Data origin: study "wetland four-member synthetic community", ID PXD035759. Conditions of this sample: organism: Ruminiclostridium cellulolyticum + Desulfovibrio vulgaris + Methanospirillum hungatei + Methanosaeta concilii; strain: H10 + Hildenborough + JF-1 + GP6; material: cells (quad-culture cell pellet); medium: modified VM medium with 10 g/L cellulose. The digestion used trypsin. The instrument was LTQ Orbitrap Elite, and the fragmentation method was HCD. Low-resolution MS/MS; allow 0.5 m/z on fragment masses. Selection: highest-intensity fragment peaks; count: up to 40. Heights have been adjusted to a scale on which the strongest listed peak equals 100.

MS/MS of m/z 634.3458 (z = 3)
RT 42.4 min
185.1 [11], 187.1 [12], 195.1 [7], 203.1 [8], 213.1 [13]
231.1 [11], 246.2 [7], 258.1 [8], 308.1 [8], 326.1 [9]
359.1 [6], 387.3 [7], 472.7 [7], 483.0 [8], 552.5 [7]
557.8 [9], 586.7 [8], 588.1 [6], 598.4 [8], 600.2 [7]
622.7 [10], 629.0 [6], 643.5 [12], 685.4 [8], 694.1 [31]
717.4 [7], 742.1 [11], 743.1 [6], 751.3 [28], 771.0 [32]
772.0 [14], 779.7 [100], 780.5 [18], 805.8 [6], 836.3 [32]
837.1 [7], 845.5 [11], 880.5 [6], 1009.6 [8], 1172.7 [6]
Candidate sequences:
  ETIGNTLDLVKENDIVK | almost certain, 99%
PTMs: none | Theoretical neutral mass: 1900.0153 Da | Mass error: +0.1 ppm | Matched intensity: 60% | Protein's organism: Ruminiclostridium cellulolyticum | Stretches of unproven order: E1-T2, D8-L9, E12-I15, V16-K17
Fragment annotation:
mz,ion
203.1,a2
213.1,b2-H2O
231.1,b2
246.2,y2
326.1,b3-H2O
472.7,y8++
557.8,y15+++
586.7,y10++
598.4,b6-H2O
643.5,y11++
694.1,y12++
717.4,y6
742.1,y13-H2O++
751.3,y13++
779.7,y14++
836.3,y15++
845.5,y7
1172.7,y10